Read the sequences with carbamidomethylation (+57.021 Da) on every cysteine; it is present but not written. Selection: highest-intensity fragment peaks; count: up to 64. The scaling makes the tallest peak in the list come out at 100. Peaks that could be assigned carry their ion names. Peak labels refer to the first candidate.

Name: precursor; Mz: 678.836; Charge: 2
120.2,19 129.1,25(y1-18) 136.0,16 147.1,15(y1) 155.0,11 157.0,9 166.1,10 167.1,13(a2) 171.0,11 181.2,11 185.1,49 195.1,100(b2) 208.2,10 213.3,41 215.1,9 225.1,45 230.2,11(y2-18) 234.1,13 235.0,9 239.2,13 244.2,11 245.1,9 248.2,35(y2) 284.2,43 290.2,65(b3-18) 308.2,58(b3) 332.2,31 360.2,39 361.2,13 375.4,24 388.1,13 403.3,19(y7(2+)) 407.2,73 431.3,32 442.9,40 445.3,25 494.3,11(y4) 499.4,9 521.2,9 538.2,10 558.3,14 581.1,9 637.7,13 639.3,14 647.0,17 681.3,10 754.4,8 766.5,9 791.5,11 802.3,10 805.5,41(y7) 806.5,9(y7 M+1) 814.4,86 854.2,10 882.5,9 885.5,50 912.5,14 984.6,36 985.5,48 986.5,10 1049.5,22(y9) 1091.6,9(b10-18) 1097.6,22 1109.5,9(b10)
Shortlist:
1. HGLPM[+15.9949]PTIMDTK, high, 98%
Modified residues: oxidation on M5
Chemical formula: C58H97N15O18S2
Monoisotopic mass: 1355.6577 Da
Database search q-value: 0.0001
From protein: Valine--tRNA ligase (valS, I7G5N8)
Residues: 298-309
Species: Mycolicibacterium smegmatis
Measured neutral mass: 1355.657 Da
Residues the ladder does not order: H1-G2, P4-M5, P6-I8, M9-D10

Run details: The biological source of the sample is Mycolicibacterium smegmatis. Sample conditions: material: whole cells; medium: Middlebrook 7H9; time: mid-exponential phase (OD600 0.8); genotype: wild type. The peptides come from proteins digested with trypsin. Acquired on Orbitrap Fusion. MS2 resolution: low (0.5 m/z tolerance).